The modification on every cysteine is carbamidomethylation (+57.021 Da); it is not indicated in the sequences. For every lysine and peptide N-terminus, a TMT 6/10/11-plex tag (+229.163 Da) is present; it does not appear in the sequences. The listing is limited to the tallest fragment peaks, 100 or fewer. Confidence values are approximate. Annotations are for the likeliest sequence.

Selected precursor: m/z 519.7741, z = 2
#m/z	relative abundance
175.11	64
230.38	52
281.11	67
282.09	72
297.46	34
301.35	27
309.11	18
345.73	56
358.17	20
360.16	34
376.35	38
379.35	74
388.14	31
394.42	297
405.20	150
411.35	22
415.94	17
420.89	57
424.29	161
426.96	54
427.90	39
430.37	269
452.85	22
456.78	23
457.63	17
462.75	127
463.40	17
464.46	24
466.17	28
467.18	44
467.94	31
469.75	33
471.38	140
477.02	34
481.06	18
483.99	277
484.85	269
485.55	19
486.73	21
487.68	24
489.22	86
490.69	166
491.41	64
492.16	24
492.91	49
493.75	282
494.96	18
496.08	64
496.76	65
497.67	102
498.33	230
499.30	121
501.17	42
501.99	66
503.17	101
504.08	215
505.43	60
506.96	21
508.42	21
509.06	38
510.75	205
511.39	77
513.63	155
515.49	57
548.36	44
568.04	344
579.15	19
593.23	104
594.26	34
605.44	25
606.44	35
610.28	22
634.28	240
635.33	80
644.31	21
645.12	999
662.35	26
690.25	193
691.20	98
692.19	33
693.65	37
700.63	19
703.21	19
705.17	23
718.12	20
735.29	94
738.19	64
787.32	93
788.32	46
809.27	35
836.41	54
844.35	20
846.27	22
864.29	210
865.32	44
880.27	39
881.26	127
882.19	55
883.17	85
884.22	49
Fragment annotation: y1 = 175.11; y3 = 405.20; b4 = 634.28; b5 = 735.29; b6 = 864.29; y3-17 = 388.14; parent-18^2+ = 510.75; b4 M+1 = 635.33; b6 M+1 = 865.32
Leading candidate: AGFETER
Chance of being right: 90%
Formula: C42[13C]4H72N11[15N]O15
Theoretical neutral mass: 1037.5345 Da
Error: -0.8 ppm
Cleavages seen: 3 of 6
Source protein: High affinity 3',5'-cyclic-AMP phosphodiesterase 7A (Pde7a, P70453)
Residues: 49-55
Precursor neutral mass: 1037.534 Da
Stretches of unproven order: A1-E4

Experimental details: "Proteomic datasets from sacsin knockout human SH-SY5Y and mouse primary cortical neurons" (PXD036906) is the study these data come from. The specimen is from Mus musculus. Peptides were produced with trypsin as the protease. Dissociation method: CID. MS2 resolution: low (0.5 m/z tolerance).